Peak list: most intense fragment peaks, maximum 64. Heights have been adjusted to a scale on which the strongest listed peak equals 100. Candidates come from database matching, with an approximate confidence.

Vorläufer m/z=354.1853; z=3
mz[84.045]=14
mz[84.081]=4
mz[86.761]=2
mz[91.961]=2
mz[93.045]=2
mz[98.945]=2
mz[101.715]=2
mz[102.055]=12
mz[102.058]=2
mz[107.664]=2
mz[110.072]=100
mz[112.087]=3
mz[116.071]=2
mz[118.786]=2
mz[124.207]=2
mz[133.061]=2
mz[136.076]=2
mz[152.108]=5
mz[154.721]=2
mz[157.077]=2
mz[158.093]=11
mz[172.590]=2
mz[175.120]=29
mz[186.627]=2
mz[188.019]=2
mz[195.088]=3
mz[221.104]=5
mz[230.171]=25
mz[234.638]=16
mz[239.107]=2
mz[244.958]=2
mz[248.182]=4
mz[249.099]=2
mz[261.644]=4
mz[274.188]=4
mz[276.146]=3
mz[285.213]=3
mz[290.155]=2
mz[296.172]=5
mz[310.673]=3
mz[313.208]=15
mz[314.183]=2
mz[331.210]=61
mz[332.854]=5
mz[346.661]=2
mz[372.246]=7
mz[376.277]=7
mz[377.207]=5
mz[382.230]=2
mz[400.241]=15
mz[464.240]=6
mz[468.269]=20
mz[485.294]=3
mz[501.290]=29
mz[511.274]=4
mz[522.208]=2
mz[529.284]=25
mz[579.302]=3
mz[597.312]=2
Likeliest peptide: (+229.16)-M(+15.99)SEHGVR
Match confidence: very high
Modifications: a TMT 6/10/11-plex tag on the N-terminus and oxidation on M1
Calculated mass: 1059.5334 Da
Error: +0.6 ppm
Share of listed intensity explained: 71%
Bond coverage: 6 of 6
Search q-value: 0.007
From protein: Succinate--CoA ligase [GDP-forming] subunit beta, mitochondrial (Suclg2, Q9Z2I8)
Position in protein: 50-56
Neutral mass: 1059.534 Da
Explained peaks:
  175.12 y1
  274.19 y2
  331.21 y3
  468.27 y4
  234.64 y4(2+)
  597.31 y5
  377.21 b1
  464.24 b2
  158.09 y1-NH3
  314.18 y3-NH3
  579.30 y5-H2O
  290.16 y5-H2O(2+)
  400.24 b2-CH4SO
  529.28 b3-CH4SO
  332.85 precursor-CH4SO(3+)
  195.09 internal HG
  84.05 imm E-H2O
  102.06 imm E
  110.07 imm H
  112.09 imm R-NH3
  230.17 tag ion

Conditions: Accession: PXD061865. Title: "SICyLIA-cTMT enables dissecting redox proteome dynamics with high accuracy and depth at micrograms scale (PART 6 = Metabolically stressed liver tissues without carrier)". Material from Mus musculus was analysed. Liver lysed in SDS buffer with light IAA; reversible oxidations reduced with DTT and alkylated with heavy IAA; TCA precipitation, Lys-C/trypsin digestion, TMT labelling, high-pH reverse-phase fractionation, nano-LC-MS/MS on Orbitrap Fusion Lumos; MaxQuant. Conditions of this sample: strain: C57BL/6J background; material: liver; tmt channels: wild type and ob/ob mouse livers. The proteins underwent trypsin digestion. Spectrometer: Orbitrap Fusion Lumos. The software merged each recognised isotope cluster into one peak at charge 1.